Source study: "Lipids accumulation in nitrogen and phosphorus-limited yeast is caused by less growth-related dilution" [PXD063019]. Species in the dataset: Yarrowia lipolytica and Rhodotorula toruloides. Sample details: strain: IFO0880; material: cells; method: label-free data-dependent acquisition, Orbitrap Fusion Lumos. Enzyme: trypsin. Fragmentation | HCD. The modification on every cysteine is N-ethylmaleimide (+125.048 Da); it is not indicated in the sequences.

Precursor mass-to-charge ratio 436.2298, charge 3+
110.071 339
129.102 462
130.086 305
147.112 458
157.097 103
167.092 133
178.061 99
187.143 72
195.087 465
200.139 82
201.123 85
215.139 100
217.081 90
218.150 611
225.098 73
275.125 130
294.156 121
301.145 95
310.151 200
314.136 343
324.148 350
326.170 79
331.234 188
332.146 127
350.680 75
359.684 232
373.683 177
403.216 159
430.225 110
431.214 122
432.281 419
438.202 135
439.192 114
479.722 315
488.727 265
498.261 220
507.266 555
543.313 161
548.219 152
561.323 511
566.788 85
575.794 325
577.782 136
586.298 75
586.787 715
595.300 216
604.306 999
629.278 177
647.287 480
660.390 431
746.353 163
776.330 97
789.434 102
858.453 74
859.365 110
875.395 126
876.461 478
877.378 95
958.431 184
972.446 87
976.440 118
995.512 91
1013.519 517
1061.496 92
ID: VGHHSEVETLAK (confidence 0.99)
Mods: none | Chemical formula: C56H91N17O19 | Precursor error: -0.1 ppm | Intensity explained: 81% | Backbone bonds with an ion: 11 of 11 | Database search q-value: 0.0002 | Residues the ladder does not order: none
Annotation:
y11++ 604.306
y2+ 218.150
y9++ 507.266
y9+ 1013.519
y5+ 561.323
b6+ 647.287
y8+ 876.461
int(GH) 195.087
a2+ 129.102
y1+ 147.112
y6+ 660.390
y4+ 432.281
b6++ 324.148
imm H 110.071
y10++ 575.794
b9-H2O++ 479.722
y1-NH3+ 130.086
b9++ 488.727
y9-H2O++ 498.261
y11-H2O++ 595.300
y3+ 331.234
b9-H2O+ 958.431
b6-H2O+ 629.278
b7++ 373.683
b7+ 746.353
y5-H2O+ 543.313
a4+ 403.216
b8++ 438.202
int(GH-CO) 167.092
int(HH) 275.125
int(GHH) 332.146
b8+ 875.395
b4+ 431.214
b3+ 294.156
b9+ 976.440
p-H2O+++ 430.225
b2+ 157.097
y7+ 789.434
int(TL) 215.139
y9-H2O+ 995.512
int(SE) 217.081
y10-H2O++ 566.788
y2-NH3+ 201.123
y2-H2O+ 200.139
y8-H2O+ 858.453
int(HS) 225.098
int(TL-CO) 187.143